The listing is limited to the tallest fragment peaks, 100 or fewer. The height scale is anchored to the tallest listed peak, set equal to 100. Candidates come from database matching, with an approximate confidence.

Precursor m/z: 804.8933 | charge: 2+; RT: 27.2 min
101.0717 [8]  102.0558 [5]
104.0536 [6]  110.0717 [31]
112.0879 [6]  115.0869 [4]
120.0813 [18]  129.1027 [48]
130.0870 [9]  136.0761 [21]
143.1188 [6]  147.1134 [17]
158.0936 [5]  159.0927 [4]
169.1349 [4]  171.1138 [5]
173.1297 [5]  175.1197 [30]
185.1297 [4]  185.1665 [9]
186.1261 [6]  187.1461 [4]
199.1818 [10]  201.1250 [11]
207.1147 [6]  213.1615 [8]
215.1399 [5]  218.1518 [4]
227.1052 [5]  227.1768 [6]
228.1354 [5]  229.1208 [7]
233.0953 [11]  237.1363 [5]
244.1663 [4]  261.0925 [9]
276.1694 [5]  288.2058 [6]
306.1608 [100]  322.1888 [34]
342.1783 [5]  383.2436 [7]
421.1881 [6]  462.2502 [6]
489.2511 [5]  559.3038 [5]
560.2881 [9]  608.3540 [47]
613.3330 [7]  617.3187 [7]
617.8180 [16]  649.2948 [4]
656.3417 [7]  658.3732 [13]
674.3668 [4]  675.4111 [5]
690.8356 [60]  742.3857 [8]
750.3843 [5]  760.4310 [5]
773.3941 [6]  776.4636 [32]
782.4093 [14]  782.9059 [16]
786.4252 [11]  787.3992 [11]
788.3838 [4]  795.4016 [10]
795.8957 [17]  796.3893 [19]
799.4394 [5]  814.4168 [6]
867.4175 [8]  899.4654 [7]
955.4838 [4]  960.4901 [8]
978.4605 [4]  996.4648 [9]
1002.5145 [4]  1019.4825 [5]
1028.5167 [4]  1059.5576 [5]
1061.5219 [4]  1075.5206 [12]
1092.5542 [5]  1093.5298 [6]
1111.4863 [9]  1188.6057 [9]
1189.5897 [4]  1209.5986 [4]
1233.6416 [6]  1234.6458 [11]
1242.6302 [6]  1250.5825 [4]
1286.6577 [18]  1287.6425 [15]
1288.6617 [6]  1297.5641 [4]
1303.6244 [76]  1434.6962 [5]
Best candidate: VELRDEAFVEDMR (confidence 0.99)
Precursor error: +6.6 ppm; Explained intensity: 40%; Source protein: Phenylacetate-coenzyme A ligase (paaK-3, Q727W9)
Labelled peaks: 102.0558 E immonium, 104.0536 M immonium, 112.0879 R-17 immonium, 120.0813 F immonium, 158.0936 y1-17, 175.1197 y1, 201.1250 a2, 229.1208 b2, 306.1608 y2, 421.1881 y3, 613.3330 b5, 649.2948 y5, 690.8356 y11^2+, 742.3857 b6, 795.4016 b7-18, 795.8957 precursor-18^2+, 796.3893 precursor-17^2+, 867.4175 y7, 960.4901 b8, 978.4605 y8-18, 996.4648 y8, 1059.5576 b9, 1111.4863 y9, 1188.6057 b10, 1250.5825 y10-17, 1303.6244 b11, 1434.6962 b12

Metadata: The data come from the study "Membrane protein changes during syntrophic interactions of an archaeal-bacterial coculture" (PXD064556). Species in the dataset: Nitratidesulfovibrio vulgaris str. Hildenborough and Methanococcus maripaludis S2. Experimental condition: material: whole cells; medium: CCMA medium, anaerobic, 37 °C; time: stationary phase. The enzyme used for digestion was trypsin. The instrument in this experiment was Orbitrap Exploris 480; ions were fragmented by HCD.